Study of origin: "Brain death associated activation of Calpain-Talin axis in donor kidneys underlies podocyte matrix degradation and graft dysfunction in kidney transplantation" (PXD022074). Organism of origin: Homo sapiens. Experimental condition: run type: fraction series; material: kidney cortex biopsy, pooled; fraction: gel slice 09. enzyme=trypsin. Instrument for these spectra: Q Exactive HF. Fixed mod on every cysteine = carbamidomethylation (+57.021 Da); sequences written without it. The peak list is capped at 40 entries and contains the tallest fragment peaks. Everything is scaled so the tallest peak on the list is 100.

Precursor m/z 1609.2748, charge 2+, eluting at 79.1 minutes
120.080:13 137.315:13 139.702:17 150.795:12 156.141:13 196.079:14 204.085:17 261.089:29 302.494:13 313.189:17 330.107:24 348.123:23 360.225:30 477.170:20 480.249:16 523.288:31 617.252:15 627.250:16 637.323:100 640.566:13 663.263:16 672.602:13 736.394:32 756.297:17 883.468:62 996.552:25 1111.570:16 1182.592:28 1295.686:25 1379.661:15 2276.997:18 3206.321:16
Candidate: SEMESVLAQLDNYGQQELADLFVNYNVK, high, 90%
Calculated mass: 3216.5285 Da
Intensity explained: 64%
Source protein: Glycine--tRNA ligase (GARS1, P41250)
Residues: 237-264
Protein's organism: Homo sapiens
Residues whose order the peaks leave open: S1-M3, S5-V6, L7-E17, L18-A19, N26-K28
Marked peaks: 120.080 -> imm F; 261.089 -> int. EM; 313.189 -> int. LAQ; 330.107 -> b3-H2O; 348.123 -> b3; 360.225 -> y3; 477.170 -> b4; 523.288 -> y4; 637.323 -> y5; 663.263 -> b6; 736.394 -> y6; 883.468 -> y7; 996.552 -> y8; 1111.570 -> y9; 1295.686 -> y11